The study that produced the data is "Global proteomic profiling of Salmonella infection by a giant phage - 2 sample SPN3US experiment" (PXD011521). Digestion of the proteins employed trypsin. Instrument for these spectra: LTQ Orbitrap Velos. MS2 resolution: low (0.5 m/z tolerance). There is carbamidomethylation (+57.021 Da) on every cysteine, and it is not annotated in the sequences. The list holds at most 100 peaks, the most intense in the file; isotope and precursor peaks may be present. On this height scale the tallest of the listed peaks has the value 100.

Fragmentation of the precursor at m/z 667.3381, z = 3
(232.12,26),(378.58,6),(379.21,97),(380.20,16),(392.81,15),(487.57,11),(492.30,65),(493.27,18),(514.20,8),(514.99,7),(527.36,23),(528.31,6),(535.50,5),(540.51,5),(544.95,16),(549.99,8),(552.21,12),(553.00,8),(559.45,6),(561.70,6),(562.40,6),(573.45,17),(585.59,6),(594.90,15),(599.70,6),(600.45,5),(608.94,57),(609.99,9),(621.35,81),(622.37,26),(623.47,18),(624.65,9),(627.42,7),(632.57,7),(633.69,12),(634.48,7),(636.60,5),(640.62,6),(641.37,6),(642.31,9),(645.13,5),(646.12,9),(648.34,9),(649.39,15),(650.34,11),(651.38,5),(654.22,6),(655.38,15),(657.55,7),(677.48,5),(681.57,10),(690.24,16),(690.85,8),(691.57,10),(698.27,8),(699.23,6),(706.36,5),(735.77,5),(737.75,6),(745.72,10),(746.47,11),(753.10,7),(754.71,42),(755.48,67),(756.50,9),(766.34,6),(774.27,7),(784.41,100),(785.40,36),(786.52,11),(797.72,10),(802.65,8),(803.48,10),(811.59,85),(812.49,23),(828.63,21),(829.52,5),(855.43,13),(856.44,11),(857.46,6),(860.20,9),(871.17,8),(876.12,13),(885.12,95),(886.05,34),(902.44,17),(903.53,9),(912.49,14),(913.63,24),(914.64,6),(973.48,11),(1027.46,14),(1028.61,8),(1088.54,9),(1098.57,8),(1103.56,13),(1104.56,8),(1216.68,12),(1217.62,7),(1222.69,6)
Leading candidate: KVDAIDLFADGAYELFGR 0.99
Modifications: none
Chemical formula: C92H138N22O28
Theoretical neutral mass: 1999.0051 Da
Share of listed intensity explained: 68%
Bond coverage: 13 of 17
Residues the ladder does not order: K1-I5
Interpreted peaks:
| m/z | ion |
|---|---|
| 232.12 | y2 |
| 379.21 | y3 |
| 492.30 | y4 |
| 621.35 | y5 |
| 784.41 | y6 |
| 392.81 | y6++ |
| 855.43 | y7 |
| 912.49 | y8 |
| 1027.46 | y9 |
| 514.20 | y9++ |
| 1098.57 | y10 |
| 549.99 | y10++ |
| 527.36 | b5 |
| 642.31 | b6 |
| 755.48 | b7 |
| 902.44 | b8 |
| 973.48 | b9 |
| 487.57 | b9++ |
| 1088.54 | b10 |
| 544.95 | b10++ |
| 573.45 | b11++ |
| 1216.68 | b12 |
| 608.94 | b12++ |
| 690.24 | b13++ |
| 754.71 | b14++ |
| 811.59 | b15++ |
| 885.12 | b16++ |
| 913.63 | b17++ |
| 766.34 | y6-H2O |
| 681.57 | b13-H2O++ |
| 876.12 | b16-H2O++ |
| 380.20 | y3 isotope |
| 493.27 | y4 isotope |
| 528.31 | b5 isotope |
| 622.37 | y5 isotope |
| 756.50 | b7 isotope |
| 785.40 | y6 isotope |
| 903.53 | b8 isotope |
| 1028.61 | y9 isotope |
| 1217.62 | b12 isotope |